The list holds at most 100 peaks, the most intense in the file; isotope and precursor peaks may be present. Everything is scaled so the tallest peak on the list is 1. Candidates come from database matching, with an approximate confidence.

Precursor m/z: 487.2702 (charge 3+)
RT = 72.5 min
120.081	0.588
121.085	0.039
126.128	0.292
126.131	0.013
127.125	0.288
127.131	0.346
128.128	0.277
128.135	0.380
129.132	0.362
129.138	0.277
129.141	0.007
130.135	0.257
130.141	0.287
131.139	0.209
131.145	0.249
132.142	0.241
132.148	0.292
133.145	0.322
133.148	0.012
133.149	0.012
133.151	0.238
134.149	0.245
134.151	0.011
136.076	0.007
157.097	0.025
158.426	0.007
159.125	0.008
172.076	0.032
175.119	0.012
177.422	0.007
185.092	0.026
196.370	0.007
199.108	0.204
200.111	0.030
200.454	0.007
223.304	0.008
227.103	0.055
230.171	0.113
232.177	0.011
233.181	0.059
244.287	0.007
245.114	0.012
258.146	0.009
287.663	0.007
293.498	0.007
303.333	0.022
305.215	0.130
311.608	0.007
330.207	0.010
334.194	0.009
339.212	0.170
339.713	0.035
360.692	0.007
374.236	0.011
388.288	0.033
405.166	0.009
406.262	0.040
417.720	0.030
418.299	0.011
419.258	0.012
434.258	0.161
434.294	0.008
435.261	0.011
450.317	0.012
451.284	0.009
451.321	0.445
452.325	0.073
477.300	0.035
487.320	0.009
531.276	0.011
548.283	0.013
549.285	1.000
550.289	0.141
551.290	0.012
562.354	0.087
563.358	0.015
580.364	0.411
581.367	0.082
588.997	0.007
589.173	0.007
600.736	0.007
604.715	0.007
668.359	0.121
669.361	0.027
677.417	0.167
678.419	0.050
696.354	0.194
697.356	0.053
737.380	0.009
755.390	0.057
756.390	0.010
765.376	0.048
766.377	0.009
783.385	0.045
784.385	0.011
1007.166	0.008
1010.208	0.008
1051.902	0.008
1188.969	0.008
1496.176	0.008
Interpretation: (tmtpro)-EDFSPEK(tmtpro)
Conf.: 98%
Modified residues: a TMTpro tag on the N-terminus and a TMTpro tag on K7
Elemental formula: C53[13C]14H104N10[15N]4O21
Error: +2.5 ppm
Matched intensity: 94%
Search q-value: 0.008
Taxon: Rattus norvegicus
Order not fixed by the main ion series: none
Matched peaks: 120.081: imm F; 121.085: imm F iso1; 126.128: reporter; 126.131: reporter; 127.125: reporter; 127.131: reporter; 128.128: reporter; 128.135: reporter; 129.132: reporter; 129.138: reporter; 129.141: reporter; 130.135: reporter; 130.141: reporter; 131.139: reporter; 131.145: reporter; 132.142: reporter; 132.148: reporter; 133.145: reporter; 133.148: reporter; 133.149: reporter; 133.151: reporter; 134.149: reporter; 134.151: reporter; 157.097: internal-SP-CO; 185.092: internal-SP; 199.108: internal-PE-CO; 200.111: internal-PE-CO iso1; 227.103: internal-PE; 305.215: cleaved tag; 330.207: y3-H2O++; 339.212: y3++; 339.713: y3++ iso1; 406.262: a1; 434.258: b1; 434.294: y1-NH3; 435.261: b1 iso1; 451.321: y1; 452.325: y1 iso1; 531.276: b2-H2O; 549.285: b2; 550.289: b2 iso1; 551.290: b2 iso2; 562.354: y2-H2O; 563.358: y2-H2O iso1; 580.364: y2; 581.367: y2 iso1; 668.359: a3; 669.361: a3 iso1; 677.417: y3; 678.419: y3 iso1; 696.354: b3; 697.356: b3 iso1; 755.390: a4; 756.390: a4 iso1; 765.376: b4-H2O; 766.377: b4-H2O iso1; 783.385: b4; 784.385: b4 iso1

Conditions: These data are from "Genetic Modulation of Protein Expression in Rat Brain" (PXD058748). Species sampled: Rattus norvegicus. Recorded for this sample: material: whole brain. Proteins were proteolysed with trypsin. The instrument in this experiment was Orbitrap Fusion; ions were fragmented by HCD.